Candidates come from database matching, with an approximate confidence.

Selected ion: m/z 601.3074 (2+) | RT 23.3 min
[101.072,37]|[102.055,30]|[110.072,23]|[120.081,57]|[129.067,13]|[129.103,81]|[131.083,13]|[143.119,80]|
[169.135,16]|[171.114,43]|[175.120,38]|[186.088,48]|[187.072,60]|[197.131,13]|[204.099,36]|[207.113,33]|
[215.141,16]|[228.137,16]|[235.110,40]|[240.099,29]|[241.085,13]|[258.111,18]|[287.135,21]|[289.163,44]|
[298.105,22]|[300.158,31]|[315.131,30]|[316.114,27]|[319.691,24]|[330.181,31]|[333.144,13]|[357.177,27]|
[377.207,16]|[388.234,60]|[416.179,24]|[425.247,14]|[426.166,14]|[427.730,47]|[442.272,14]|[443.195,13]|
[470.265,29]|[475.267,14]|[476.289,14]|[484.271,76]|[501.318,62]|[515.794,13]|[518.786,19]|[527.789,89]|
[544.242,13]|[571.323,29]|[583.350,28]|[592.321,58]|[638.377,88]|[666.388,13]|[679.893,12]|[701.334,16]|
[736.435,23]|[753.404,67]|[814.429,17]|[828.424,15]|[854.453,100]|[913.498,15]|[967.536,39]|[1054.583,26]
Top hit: AVGELLTGQEQG, very strong, 99%
Formula: C50H84N14O20 | Calculated mass: 1200.5986 Da | Mass error: +1.3 ppm | Bonds covered: 7 of 11 | From protein: cysteine-S-conjugate beta-lyase (DEACI_1567, A0A8S0WG61) | Location: 386-397 | Organism: Acididesulfobacillus acetoxydans | Neutral mass: 1200.600 Da
Peak identities: Imm-Q at 101.072 | Imm-E at 102.055 | a2+ at 143.119 | b2+ at 171.114 | y2-H2O+ at 186.088 | y2-NH3+ at 187.072 | y2+ at 204.099 | b3+ at 228.137 | TGQ internal at 287.135 | GEL internal at 300.158 | y3-H2O+ at 315.131 | y3-NH3+ at 316.114 | y3+ at 333.144 | b4+ at 357.177 | TGQE internal at 416.179 | a5+ at 442.272 | y4-H2O+ at 443.195 | b5+ at 470.265 | b6+ at 583.350 | b7-H2O+ at 666.388 | y8-NH3+ at 828.424
Likely co-fragmented peptide: FSLTDHLVGGR, 2+, precursor 601.32. Ions: y1+ at 175.120 | b2+ at 235.110 | y3+ at 289.163 | y4+ at 388.234 | y5+ at 501.318 | y6+ at 638.377 | b6+ at 701.334 | y7+ at 753.404 | y8+ at 854.453 | y9+ at 967.536

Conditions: The sample is from Acididesulfobacillus acetoxydans. The sample: strain: DSM 29876; material: cells; medium: anoxic basal medium with glycerol and yeast extract; time: mid-exponential phase; treatment: sulfate as electron acceptor (20 mM sulfate). The protein sample was treated with trypsin for digestion. Instrument: Orbitrap Exploris 480 (fragmentation by HCD).